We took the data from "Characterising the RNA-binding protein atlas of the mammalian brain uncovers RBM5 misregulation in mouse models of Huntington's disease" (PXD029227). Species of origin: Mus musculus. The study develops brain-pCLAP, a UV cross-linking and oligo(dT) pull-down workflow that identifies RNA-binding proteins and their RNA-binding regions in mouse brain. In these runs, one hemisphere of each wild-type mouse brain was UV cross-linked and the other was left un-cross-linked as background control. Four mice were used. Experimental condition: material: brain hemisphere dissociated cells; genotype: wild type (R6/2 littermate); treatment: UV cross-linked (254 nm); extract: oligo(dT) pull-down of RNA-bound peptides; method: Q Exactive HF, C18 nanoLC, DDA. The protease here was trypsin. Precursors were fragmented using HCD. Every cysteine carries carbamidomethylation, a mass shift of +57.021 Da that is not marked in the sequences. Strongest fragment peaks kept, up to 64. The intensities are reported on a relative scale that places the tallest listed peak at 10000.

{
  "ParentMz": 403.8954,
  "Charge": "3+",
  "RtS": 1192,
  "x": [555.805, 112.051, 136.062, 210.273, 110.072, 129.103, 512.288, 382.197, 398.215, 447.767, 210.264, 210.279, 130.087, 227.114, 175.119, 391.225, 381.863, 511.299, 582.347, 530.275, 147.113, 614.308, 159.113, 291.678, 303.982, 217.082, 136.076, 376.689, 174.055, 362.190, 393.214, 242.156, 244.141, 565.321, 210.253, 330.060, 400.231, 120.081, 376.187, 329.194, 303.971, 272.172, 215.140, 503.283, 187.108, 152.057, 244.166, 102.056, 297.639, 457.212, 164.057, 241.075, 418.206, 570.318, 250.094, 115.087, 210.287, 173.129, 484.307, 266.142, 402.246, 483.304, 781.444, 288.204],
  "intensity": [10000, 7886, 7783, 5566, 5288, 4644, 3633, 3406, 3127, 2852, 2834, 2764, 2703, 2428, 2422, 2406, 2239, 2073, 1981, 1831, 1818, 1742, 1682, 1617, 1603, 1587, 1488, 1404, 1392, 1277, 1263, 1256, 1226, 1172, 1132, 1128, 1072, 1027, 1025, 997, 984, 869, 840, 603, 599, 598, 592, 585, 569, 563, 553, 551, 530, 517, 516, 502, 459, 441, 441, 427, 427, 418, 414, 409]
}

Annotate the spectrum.
y1 +R 175.119
y2 +P 272.172
y5 +PGR 582.347
y5^2 291.678
y7 +AQ 781.444
y7^2 391.225
y8^2 +I 447.767
y9^2 +E 512.288
y10^2 +S 555.805
b2 +VS 187.108
y5-NH3 565.321
y9-H2O^2 503.283
a2 159.113
p-NH3^3 398.215
imm(E) 102.056

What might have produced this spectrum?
{"VSEIAQPGRPR": 0.99}

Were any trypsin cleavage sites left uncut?
Zero missed sites.

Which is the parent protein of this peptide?
Bridge-like lipid transfer protein family member 1 (Bltp1, A2AAE1), residues 368 to 378.